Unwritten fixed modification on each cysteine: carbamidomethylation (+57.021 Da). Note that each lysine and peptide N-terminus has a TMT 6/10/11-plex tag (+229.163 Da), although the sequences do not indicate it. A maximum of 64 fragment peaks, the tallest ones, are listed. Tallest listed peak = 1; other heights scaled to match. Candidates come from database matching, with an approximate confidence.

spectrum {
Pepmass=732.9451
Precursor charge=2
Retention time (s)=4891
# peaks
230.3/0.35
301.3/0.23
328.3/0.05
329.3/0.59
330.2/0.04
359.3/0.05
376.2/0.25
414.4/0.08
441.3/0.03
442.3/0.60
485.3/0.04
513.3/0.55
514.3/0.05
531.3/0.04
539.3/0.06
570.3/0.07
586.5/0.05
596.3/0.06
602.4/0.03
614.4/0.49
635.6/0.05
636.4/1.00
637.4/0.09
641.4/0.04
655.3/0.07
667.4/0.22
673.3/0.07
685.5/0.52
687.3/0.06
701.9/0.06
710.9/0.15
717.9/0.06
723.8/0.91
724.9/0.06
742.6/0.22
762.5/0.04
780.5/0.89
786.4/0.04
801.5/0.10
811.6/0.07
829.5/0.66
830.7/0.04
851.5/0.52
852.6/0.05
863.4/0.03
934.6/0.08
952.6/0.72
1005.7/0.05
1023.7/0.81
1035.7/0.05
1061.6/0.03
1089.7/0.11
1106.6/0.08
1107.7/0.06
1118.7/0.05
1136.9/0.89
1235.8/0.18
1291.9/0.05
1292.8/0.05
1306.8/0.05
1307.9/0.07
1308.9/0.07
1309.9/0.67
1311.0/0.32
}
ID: VIATAGSPYK
Match confidence: confident, 99%
PTMs: only the fixed ones | Molecular formula: C62[13C]8H115N13[15N]2O18 | Theoretical neutral mass: 1463.8754 Da | Precursor mass error: +0.2 ppm | Intensity explained: 72% | Backbone bonds with an ion: 9 of 9 | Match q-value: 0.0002 | Protein: Highly reducing polyketide synthase sdnO (PAPYR_8743, A0ABQ8UFG9) | Taxon: Paratrimastix pyriformis | Observed mass: 1463.876 Da | Residues whose order the peaks leave open: none
Matched peaks:
a1: 301.3
b1: 329.3
y1-NH3: 359.3
y1: 376.2
a2: 414.4
b2: 442.3
a3: 485.3
b3: 513.3
b3 13C: 514.3
y2: 539.3
a4: 586.5
b4-H2O: 596.3
b4: 614.4
y3: 636.4
y3 13C: 637.4
b5-H2O: 667.4
b5: 685.5
b6: 742.6
y5-H2O: 762.5
y5: 780.5
a7: 801.5
b7-H2O: 811.6
b7: 829.5
y6: 851.5
y6 13C: 852.6
y7-H2O: 934.6
y7: 952.6
y8-H2O: 1005.7
y8: 1023.7
b9: 1089.7
y9-H2O: 1118.7
y9: 1136.9

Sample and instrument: The sample under study is from Paratrimastix pyriformis. Recorded for this sample: material: cells; tmt channels: differential centrifugation subcellular fractions (LOPIT). The digesting enzyme was trypsin. Spectra were recorded on Orbitrap Fusion using CID fragmentation. MS2 resolution: low (0.5 m/z tolerance).